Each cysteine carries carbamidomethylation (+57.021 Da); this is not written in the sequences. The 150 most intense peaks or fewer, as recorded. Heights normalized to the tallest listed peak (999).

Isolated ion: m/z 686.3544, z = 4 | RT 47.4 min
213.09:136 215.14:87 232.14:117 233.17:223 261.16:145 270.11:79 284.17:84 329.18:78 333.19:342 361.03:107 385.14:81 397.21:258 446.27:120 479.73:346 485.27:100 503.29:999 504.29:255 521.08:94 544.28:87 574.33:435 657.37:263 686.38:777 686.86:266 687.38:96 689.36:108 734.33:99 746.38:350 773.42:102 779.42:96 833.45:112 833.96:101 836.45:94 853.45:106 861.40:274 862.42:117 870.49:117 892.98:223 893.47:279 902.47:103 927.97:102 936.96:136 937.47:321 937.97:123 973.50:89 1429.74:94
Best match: KTQWLVNPTGRFEIGGPDGDAGLTGR
Estimated confidence: 0.99
Runners-up: none
Elemental formula: C120H188N36O38
Calculated monoisotopic mass: 2741.3885 Da
Precursor error: -0.0 ppm
Matched intensity: 57%
Bond coverage: 13 of 25
Protein match: Methionine adenosyltransferase (metK, A0A0H3C5U2)
Residues: 240-265
Neutral mass: 2741.388 Da
What each peak is: 213.09 [int PD], 215.14 [int LT], 232.14 [y2], 270.11 [int GPD], 329.18 [b5++], 333.19 [y3], 385.14 [int PDGD], 446.27 [y4], 479.73 [y10++], 503.29 [y5], 504.29 [y5 isotope], 544.28 [b4], 574.33 [y6], 657.37 [b5], 689.36 [y7], 746.38 [y8], 779.42 [b13++], 853.45 [b7-NH3], 861.40 [y9], 870.49 [b7], 892.98 [b16++], 927.97 [y19-H2O++], 936.96 [y19++]

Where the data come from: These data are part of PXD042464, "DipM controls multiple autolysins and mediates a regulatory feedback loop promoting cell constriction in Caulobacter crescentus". This one is from Caulobacter vibrioides. Recorded for this sample: strain: NA1000 derivative; material: cells; extract: anti-FLAG co-immunoprecipitation after formaldehyde crosslinking. Protease used: trypsin. Acquired on Q Exactive Plus with HCD.